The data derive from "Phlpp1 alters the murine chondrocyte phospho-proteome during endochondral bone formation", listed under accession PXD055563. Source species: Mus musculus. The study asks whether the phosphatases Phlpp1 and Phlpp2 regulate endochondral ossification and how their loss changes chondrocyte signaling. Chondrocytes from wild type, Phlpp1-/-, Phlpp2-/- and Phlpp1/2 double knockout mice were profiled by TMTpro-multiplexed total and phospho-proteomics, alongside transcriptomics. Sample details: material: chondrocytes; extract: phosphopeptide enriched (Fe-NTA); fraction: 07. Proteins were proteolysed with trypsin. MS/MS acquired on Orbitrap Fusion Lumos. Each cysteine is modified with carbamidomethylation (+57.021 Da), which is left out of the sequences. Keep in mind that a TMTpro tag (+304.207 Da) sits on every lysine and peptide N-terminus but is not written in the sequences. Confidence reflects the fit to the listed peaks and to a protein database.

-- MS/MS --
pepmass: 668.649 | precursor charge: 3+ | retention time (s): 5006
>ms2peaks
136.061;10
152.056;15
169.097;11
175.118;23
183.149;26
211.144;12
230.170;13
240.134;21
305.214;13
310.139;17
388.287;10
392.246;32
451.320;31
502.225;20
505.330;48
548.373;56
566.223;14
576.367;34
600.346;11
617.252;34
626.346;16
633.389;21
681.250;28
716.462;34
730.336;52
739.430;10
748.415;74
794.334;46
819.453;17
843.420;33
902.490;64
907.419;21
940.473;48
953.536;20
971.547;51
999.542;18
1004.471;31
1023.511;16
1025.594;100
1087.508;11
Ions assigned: 175.12 y1+ +R; 566.22 y4+ +EM[Oxidation]D; 681.25 y5+ +D; 794.33 y6+ +L; 907.42 y7+ +L; 1004.47 y8+ +P; 392.25 b1+ +S; 505.33 b2+ +I; 576.37 b3+ +A; 633.39 b4+ +G; 748.42 b5+ +D; 819.45 b6+ +A; 502.23 y4-CH4SO+; 617.25 y5-CH4SO+; 730.34 y6-CH4SO+; 843.42 y7-CH4SO+; 940.47 y8-CH4SO+; 1087.51 y9-H3PO4+; 902.49 b7-H3PO4+; 999.54 b8-H3PO4+; 548.37 a3+; 183.15 int PL-CO; 211.14 int PL; 305.21 whole tag
First choice: SIAGDAT[Phospho]PLLDEM[Oxidation]DR, 99%
Matched intensity: 67%; Cleavages seen: 12 of 14; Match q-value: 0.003; Termini: one end was not made by the enzyme